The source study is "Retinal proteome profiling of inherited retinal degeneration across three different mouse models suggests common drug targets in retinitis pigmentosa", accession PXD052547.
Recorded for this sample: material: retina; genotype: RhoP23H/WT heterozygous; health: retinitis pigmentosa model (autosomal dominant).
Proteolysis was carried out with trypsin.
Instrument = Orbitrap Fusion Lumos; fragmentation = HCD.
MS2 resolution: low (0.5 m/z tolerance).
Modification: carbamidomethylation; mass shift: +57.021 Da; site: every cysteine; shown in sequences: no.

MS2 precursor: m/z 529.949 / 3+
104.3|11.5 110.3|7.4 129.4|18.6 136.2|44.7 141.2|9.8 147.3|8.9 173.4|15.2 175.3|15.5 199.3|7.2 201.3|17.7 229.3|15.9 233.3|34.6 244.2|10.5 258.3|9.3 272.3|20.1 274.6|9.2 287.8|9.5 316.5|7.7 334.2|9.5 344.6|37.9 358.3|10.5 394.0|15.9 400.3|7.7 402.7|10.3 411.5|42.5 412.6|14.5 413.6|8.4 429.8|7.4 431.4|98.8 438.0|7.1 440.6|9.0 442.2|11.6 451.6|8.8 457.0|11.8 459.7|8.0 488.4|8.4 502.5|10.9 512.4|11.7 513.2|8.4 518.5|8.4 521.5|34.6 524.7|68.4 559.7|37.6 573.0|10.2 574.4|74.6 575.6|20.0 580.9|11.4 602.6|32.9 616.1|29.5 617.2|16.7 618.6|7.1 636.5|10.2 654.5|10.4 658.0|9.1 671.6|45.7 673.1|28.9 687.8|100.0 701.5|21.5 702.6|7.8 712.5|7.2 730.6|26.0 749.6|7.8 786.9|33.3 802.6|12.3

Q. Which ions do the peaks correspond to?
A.
- y1, 175.3
- y3, 411.5
- y4, 574.4
- y5, 687.8
- y5++, 344.6
- y6, 786.9
- y6++, 394.0
- y7++, 459.7
- y11++, 673.1
- y12++, 730.6
- b2, 244.2
- b6, 671.6
- b7, 802.6
- b8++, 451.6
- b11++, 658.0
- imm M, 104.3
- imm H, 110.3
- imm Y, 136.2
- y3 13C, 412.6
- y4 13C, 575.6

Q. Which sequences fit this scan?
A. KDIAQDMVLYHVR
Confidence: 0.99
Other candidates: none close

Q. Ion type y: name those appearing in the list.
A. y1, y3, y4, y5, y6, y7, y11 and y12.

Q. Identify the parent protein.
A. Rod cGMP-specific 3',5'-cyclic phosphodiesterase subunit beta (Pde6b, P23440), residues 445 to 457.

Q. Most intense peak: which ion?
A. Peak m/z 687.8 -> y5: the last 5 residues (LYHVR), charge 1+.

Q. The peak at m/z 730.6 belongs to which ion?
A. m/z 730.6 is y12++: the last 12 residues (DIAQDMVLYHVR), charge 2+.